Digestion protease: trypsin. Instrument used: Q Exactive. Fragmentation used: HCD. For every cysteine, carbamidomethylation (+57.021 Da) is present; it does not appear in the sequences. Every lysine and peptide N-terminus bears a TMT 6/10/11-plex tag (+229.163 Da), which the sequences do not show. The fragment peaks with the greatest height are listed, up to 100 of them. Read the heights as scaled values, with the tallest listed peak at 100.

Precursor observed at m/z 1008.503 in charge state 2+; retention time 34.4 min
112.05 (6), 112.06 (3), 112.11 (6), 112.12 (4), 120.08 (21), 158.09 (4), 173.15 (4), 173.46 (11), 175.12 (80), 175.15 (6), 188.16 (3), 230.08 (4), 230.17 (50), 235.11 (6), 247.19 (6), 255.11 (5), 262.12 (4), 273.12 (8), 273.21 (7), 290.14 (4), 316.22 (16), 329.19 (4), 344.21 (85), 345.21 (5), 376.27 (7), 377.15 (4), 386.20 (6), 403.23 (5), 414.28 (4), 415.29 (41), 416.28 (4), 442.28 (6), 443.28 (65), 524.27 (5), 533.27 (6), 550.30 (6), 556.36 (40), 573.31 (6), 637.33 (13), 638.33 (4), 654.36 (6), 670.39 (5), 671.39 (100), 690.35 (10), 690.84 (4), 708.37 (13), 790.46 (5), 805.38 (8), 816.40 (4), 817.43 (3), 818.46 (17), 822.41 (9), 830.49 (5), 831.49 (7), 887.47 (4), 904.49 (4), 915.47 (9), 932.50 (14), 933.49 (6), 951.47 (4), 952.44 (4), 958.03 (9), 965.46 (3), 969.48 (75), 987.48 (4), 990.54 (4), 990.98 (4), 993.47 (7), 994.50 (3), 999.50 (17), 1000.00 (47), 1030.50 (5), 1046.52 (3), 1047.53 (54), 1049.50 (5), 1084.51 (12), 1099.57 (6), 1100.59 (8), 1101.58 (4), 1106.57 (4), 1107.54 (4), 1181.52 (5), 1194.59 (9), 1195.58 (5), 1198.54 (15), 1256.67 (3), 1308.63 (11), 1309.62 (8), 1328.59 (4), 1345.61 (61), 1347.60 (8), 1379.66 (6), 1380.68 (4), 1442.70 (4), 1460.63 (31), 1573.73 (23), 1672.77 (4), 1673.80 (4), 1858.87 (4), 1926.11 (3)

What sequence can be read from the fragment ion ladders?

The neutral mass calculated from the precursor m/z 1008.503 and charge 2+ is 2014.991 Da.

Beginning at water plus a proton (19.018), read the y ions from the C-terminus:
y1 175.12: +156.10 = R
y2 290.14: +115.02 = D
y3 403.23: +113.09 = L/I
y4 550.30: +147.07 = F
y5 637.33: +87.03 = S
y6 708.37: +71.04 = A
y7 822.41: +114.04 = N
y8 969.48: +147.07 = F
y9 1084.51: +115.03 = D
y10 1198.54: +114.03 = N
y11 1345.61: +147.07 = F
y12 1460.63: +115.02 = D
y14 1672.77: +212.14 = maybe L/I + V; order not shown
Spacing between the final y ion and MH+: 343.23 = N with the terminal +229.16

b ladder (N-terminus first), start = proton (1.007):
b1 344.21: +343.20 = N with the terminal +229.16
b2 443.28: +99.07 = V
b3 556.36: +113.08 = L/I
b4 671.39: +115.03 = D
b5 818.46: +147.07 = F
b6 932.50: +114.04 = N
b7 1047.53: +115.03 = D
b8 1194.59: +147.06 = F
b9 1308.63: +114.04 = N
b10 1379.66: +71.03 = A

The matched peptide reads NVLDFNDFNASFLDR and has a calculated mass of 2014.995 Da. The ladders do not distinguish L from I.

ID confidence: confident, 99%
Interpreted peaks:
- 120.08: imm F
- 158.09: y1-17
- 175.12: y1
- 230.08: internal-ND
- 230.17: tag ion
- 235.11: internal-SF
- 262.12: internal-FN
- 273.12: y2-17
- 290.14: y2
- 316.22: a1
- 344.21: b1
- 377.15: internal-DFN
- 386.20: y3-17
- 403.23: y3
- 415.29: a2
- 443.28: b2
- 533.27: y4-17
- 550.30: y4
- 556.36: b3
- 637.33: y5
- 654.36: b4-17
- 671.39: b4
- 690.35: y6-18
- 708.37: y6
- 790.46: a5
- 805.38: y7-17
- 818.46: b5
- 822.41: y7
- 915.47: b6-17
- 932.50: b6
- 951.47: y8-18
- 952.44: y8-17
- 969.48: y8
- 999.50: prec-18(2+)
- 1000.00: prec-17(2+)
- 1030.50: b7-17
- 1047.53: b7
- 1084.51: y9
- 1181.52: y10-17
- 1194.59: b8
- 1198.54: y10
- 1308.63: b9
- 1328.59: y11-17
- 1345.61: y11
- 1379.66: b10
- 1460.63: y12
- 1573.73: y13
- 1672.77: y14